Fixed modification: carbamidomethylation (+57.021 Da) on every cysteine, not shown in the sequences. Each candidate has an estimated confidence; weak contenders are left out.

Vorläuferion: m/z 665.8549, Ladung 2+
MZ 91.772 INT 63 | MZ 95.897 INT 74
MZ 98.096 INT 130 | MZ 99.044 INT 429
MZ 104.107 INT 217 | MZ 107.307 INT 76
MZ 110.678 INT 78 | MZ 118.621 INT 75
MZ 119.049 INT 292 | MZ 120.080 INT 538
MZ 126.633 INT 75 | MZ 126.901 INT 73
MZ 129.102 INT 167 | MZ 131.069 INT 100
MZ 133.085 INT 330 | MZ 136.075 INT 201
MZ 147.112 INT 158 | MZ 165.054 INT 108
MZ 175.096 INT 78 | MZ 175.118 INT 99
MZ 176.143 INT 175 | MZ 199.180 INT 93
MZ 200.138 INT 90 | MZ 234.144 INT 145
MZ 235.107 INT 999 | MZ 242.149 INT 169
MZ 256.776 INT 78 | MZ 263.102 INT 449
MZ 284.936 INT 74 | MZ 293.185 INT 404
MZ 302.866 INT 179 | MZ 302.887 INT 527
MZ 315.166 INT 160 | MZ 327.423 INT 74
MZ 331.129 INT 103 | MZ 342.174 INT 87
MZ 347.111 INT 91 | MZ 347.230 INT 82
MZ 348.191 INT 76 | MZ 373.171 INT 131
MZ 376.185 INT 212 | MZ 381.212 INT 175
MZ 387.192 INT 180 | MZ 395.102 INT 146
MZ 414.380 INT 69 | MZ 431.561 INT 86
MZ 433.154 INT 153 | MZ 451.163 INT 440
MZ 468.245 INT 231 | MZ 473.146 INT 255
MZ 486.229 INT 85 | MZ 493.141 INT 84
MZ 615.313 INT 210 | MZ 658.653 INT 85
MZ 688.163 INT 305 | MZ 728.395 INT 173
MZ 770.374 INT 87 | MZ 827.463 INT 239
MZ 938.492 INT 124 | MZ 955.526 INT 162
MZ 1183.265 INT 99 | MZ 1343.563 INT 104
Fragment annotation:
147.112 → y1
234.144 → y2
381.212 → y3
468.245 → y4
615.313 → y5
728.395 → y6
827.463 → y7
955.526 → y8
263.102 → b2
376.185 → b3
129.102 → y1-H2O
938.492 → y8-NH3
486.229 → b4-H2O
235.107 → a2
348.191 → a3
120.080 → immonium F
Plausible peptides:
1. DFLQVIFSFSK (confidence 99%)
Modified residues: none
Elemental formula: C65H95N13O17
Theoretical neutral mass: 1329.6969 Da
Precursor mass error: -1.2 ppm
Matched intensity: 37%
Protein: Leucine-rich PPR motif-containing protein, mitochondrial (Lrpprc, Q6PB66)
Species: Mus musculus
Neutral mass: 1329.695 Da
Residues whose order the peaks leave open: D1-F2

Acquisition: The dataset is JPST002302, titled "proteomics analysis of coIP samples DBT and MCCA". Material from Mus musculus was analysed. Sample conditions: treatment: anti-MCCA antibody pull-down. Proteins were digested with trypsin. Acquired on Q Exactive with HCD.